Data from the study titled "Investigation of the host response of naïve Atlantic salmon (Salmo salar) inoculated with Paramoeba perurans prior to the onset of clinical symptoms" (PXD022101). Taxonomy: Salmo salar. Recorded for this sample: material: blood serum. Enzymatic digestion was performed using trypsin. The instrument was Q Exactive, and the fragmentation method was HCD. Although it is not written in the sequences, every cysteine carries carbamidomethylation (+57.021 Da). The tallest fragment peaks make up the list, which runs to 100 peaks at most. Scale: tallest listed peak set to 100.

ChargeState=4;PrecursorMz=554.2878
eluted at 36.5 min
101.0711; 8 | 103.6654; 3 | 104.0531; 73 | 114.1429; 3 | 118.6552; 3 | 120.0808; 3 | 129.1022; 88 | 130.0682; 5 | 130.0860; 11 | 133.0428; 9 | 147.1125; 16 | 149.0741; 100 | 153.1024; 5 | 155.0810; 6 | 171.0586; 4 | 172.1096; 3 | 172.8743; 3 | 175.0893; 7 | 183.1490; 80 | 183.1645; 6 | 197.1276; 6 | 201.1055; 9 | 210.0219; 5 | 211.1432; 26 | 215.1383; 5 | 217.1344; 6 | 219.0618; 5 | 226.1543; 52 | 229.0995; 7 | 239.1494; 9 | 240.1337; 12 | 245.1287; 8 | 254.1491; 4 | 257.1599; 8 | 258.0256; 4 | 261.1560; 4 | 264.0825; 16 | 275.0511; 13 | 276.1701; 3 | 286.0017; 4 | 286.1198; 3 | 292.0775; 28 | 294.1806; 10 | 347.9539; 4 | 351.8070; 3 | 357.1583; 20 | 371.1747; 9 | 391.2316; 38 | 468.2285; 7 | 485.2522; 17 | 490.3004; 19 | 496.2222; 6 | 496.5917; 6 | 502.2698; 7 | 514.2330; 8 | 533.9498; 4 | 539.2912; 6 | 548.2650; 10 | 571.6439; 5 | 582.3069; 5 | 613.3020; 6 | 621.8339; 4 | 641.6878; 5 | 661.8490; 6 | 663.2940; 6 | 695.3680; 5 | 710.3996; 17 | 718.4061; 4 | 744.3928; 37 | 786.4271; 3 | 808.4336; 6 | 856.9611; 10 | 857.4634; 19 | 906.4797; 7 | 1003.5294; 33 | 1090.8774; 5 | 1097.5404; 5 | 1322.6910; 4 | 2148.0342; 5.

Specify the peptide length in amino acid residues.
A total of 19 residues.

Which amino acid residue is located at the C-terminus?
Lysine [K].

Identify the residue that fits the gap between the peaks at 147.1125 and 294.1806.
With a residue mass of 147.0684, phenylalanine (F) matches the gap of 147.0681.

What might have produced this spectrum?
MCPLPKPMQKPGMIDVPFK
Conf.: secure

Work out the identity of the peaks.
147.1125 [y1]; 294.1806 [y2]; 391.2316 [y3]; 490.3004 [y4]; 718.4061 [y6]; 906.4797 [y8]; 1003.5294 [y9]; 502.2698 [y9++]; 744.3928 [y13++]; 496.5917 [y13+++]; 808.4336 [y14++]; 539.2912 [y14+++]; 856.9611 [y15++]; 571.6439 [y15+++]; 641.6878 [y17+++]; 292.0775 [b2]; 129.1022 [y1-H2O]; 130.0860 [y1-NH3]; 276.1701 [y2-H2O]; 621.8339 [y11-NH3++]; 264.0825 [a2]; 286.1198 [int(PGM)]; 357.1583 [int(PMQ)]; 371.1747 [int(CPL)]; 468.2285 [int(CPLP)]; 485.2522 [int(KPMQ)]; 514.2330 [int(PGMID)]; 582.3069 [int(PKPMQ)]; 613.3020 [int(PGMIDV)]; 710.3996 [int(PKPMQK)]; 101.0711 [immonium Q]; 104.0531 [immonium M]; 120.0808 [immonium F]; 133.0428 [immonium C(cam)]; 857.4634 [y15++ isotope]

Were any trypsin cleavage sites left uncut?
The peptide contains none.

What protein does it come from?
Beta-2-glycoprotein 1 (LOC106585643, A0A1S3PIP9), residues 86 to 104 (other genes whose proteins hold it: 1).

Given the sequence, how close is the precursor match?
Calc. m/z 554.2881, error -0.6 ppm.